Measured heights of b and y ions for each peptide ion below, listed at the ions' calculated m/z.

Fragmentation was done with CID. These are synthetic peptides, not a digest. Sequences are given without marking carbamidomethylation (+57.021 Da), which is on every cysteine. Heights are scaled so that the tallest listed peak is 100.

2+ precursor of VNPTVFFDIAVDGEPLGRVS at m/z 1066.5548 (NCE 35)
311.171 1 b3
361.219 3 y3
412.219 1 b4
418.241 13 y4
511.287 5 b5
531.325 1 y5
628.378 100 y6
658.356 6 b6
664.346 1 y13(2+)
737.880 1 y14(2+)
757.420 10 y7
805.424 7 b7
811.415 1 y15(2+)
814.442 47 y8
911.473 4 y17(2+)
920.451 10 b8
929.469 64 y9
959.999 96 y18(2+)
964.499 37 b18(2+)
1028.537 37 y10
1033.535 18 b9
1099.574 45 y11
1104.572 22 b10
1203.641 24 b11
1212.658 17 y12
1318.668 14 b12
1327.685 22 y13
1375.689 4 b13
1474.754 17 y14
1504.732 38 b14
1601.785 1 b15
1621.822 32 y15
1714.869 6 b16
1720.891 3 y16
1771.890 2 b17
1821.938 1 y17
1918.991 2 y18

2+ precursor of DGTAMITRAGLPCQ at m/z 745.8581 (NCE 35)
274.103 1 b3
307.107 3 y2
345.140 1 b4
401.205 1 y7(2+)
404.160 60 y3
459.229 1 b9(2+)
476.181 1 b5
508.271 1 y9(2+)
517.244 5 y4
544.282 1 b11(2+)
574.265 3 y5
589.265 1 b6
592.808 1 b12(2+)
609.310 1 y11(2+)
645.302 5 y6
659.834 1 y12(2+)
672.824 5 b13(2+)
688.345 4 y13(2+)
690.313 2 b7
801.404 2 y7
846.414 6 b8
902.451 4 y8
917.451 5 b9
974.472 6 b10
1015.535 2 y9
1087.556 100 b11
1146.576 1 y10
1184.609 1 b12
1217.613 1 y11
1318.661 1 y12
1344.640 3 b13

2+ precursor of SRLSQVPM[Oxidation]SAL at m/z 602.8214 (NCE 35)
203.139 1 y2
244.140 2 b2
290.171 2 y3
357.224 1 b3
437.206 1 y4
444.257 2 b4
458.239 1 b8(2+)
501.755 5 b9(2+)
534.259 95 y5
537.274 83 b10(2+)
559.305 1 y10(2+)
572.315 14 b5
633.328 12 y6
671.383 100 b6
761.386 1 y7
768.436 1 b7
848.418 1 y8
915.472 7 b8
961.502 4 y9
1002.504 3 b9
1073.541 1 b10

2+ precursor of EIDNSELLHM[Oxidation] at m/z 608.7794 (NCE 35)
243.134 8 b2
303.112 100 y2
358.161 2 b3
373.181 1 y6(2+)
416.196 69 y3
430.203 6 y7(2+)
472.204 4 b4
487.716 22 y8(2+)
529.280 88 y4
544.258 20 y9(2+)
559.236 11 b5
658.323 46 y5
688.278 6 b6
745.355 53 y6
801.362 6 b7
859.398 16 y7
914.447 12 b8
974.425 48 y8
1051.505 9 b9

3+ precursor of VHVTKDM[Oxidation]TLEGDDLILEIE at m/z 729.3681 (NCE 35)
219.129 3 b4(2+)
237.135 2 b2
261.145 17 y2
283.176 2 b5(2+)
336.203 3 b3
390.187 11 y3
414.208 5 b7(2+)
437.251 5 b4
503.271 17 y4
521.273 10 b9(2+)
565.346 11 b5
585.795 18 b10(2+)
614.306 19 b11(2+)
616.355 55 y5
671.819 38 b12(2+)
680.373 100 b6
729.332 1 b13(2+)
729.439 1 y6
785.875 21 b14(2+)
827.408 10 b7
842.417 100 b15(2+)
844.466 11 y7
875.427 10 y15(2+)
898.959 67 b16(2+)
925.951 3 y16(2+)
928.456 9 b8
959.493 8 y8
975.485 7 y17(2+)
1016.515 9 y9
1041.540 6 b9
1145.557 4 y10
1170.582 1 b10
1227.604 3 b11
1342.631 1 b12
1359.689 1 y12
1457.658 1 b13
1570.742 1 b14

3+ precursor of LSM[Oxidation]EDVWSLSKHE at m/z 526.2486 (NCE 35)
148.060 1 y1
201.123 6 b2
207.111 1 y3(2+)
250.627 1 y4(2+)
285.119 3 y2
307.169 2 y5(2+)
348.159 1 b3
350.685 4 y6(2+)
413.214 2 y3
443.725 4 y7(2+)
477.201 3 b4
493.259 13 y8(2+)
500.246 9 y4
550.772 3 y9(2+)
592.228 3 b5
613.330 5 y5
615.293 13 y10(2+)
688.811 89 y11(2+)
691.297 6 b6
700.362 20 y6
715.343 7 b12(2+)
732.327 100 y12(2+)
877.376 2 b7
886.442 2 y7
964.408 1 b8
985.510 1 y8
1077.492 1 b9
1100.537 1 y9
1164.524 1 b10
1229.580 1 y10
1292.619 1 b11